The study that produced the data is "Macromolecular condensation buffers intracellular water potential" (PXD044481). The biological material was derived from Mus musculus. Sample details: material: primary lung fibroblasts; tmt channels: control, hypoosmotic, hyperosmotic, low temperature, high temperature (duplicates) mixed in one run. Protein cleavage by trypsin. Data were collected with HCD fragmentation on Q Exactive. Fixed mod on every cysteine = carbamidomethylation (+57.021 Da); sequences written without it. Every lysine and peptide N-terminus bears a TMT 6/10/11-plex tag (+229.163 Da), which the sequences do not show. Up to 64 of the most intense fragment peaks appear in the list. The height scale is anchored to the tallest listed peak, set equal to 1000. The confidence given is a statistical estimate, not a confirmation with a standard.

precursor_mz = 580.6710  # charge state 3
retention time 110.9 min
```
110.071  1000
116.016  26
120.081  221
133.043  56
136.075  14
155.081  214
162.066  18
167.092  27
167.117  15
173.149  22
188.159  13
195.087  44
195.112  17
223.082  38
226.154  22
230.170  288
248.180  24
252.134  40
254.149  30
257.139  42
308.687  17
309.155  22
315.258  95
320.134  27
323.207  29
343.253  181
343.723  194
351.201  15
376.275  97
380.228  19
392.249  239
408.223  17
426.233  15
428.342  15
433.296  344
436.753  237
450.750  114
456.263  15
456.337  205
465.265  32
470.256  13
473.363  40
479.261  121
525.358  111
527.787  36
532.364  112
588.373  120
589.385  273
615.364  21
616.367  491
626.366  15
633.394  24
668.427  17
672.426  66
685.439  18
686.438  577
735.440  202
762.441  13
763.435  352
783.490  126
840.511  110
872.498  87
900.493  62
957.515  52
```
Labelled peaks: [(110.071, "Imm-H"), (120.081, "Imm-F"), (133.043, "Imm-C(cam)"), (155.081, "internal-GP"), (167.092, "internal-HG-CO"), (167.117, "internal-PP-CO"), (195.087, "internal-HG"), (195.112, "internal-PP"), (230.170, "whole tag"), (252.134, "internal-GPP"), (254.149, "internal-PGV"), (309.155, "internal-GPPG"), (315.258, "a1"), (343.253, "b1"), (343.723, "y5++"), (351.201, "internal-PPGV"), (376.275, "y1"), (392.249, "y6++"), (408.223, "internal-PPGVG"), (428.342, "a2"), (433.296, "y2"), (450.750, "b5++"), (456.337, "b2"), (470.256, "b6-H2O++"), (479.261, "b6++"), (527.787, "b7++"), (532.364, "y3"), (588.373, "a3"), (589.385, "y4"), (616.367, "b3"), (686.438, "y5"), (735.440, "a4"), (763.435, "b4"), (783.490, "y6"), (840.511, "y7"), (872.498, "a5"), (900.493, "b5"), (957.515, "b6")]
Likeliest peptide: ILCFHGPPGVGK (prob. 99%)
PTMs: only the fixed ones
Mass error: -2.7 ppm
Matched intensity: 87%
Bond coverage: 11 of 11
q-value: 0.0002
Source protein: Lon protease homolog, mitochondrial (Lonp1, Q8CGK3)
Location: 507-518
Organism: Mus musculus
Observed mass: 1738.991 Da